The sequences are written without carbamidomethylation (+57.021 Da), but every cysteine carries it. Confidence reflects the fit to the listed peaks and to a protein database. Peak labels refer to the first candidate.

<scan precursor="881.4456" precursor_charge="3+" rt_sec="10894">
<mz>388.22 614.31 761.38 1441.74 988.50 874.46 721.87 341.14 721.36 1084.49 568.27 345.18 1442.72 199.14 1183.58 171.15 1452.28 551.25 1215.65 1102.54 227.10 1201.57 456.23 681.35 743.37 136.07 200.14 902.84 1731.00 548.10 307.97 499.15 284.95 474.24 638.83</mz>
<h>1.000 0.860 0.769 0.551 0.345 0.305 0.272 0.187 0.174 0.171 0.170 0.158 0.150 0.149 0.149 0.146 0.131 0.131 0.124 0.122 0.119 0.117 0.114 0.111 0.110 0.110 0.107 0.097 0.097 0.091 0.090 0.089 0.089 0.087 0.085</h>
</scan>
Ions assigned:
y4+ 388.22
y6+ 614.31
y7+ 761.38
y8+ 874.46
y9+ 988.50
y11+ 1215.65
y13+ 1441.74
y13++ 721.36
b2+ 199.14
b5+ 474.24
b8+ 743.37
b14+ 1201.57
b5-H2O+ 456.23
b13-H2O+ 1084.49
b14-H2O+ 1183.58
a2+ 171.15
PE internal 227.10
PEN internal 341.14
PENLN internal 568.27
PENLNL internal 681.35
y13++ isotope 721.87
Top hit: VVGSMPTAGSAGSVPENLNLFPEPGSK, 0.90
Monoisotopic mass: 2641.3058 Da
Explained intensity: 80%
Protein's organism: Homo sapiens
Measured neutral mass: 2641.315 Da
Order not shown by the fragments: G3-M5, P6-A8, G9-V14, P15-E16, N17-L18, P22-E23, P24-K27

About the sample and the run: Biological source: Homo sapiens. Sample conditions: material: colorectal tissue, microdissected cells (FFPE); clinical group: cancer. The digesting enzyme was trypsin. Fragmentation was done with HCD.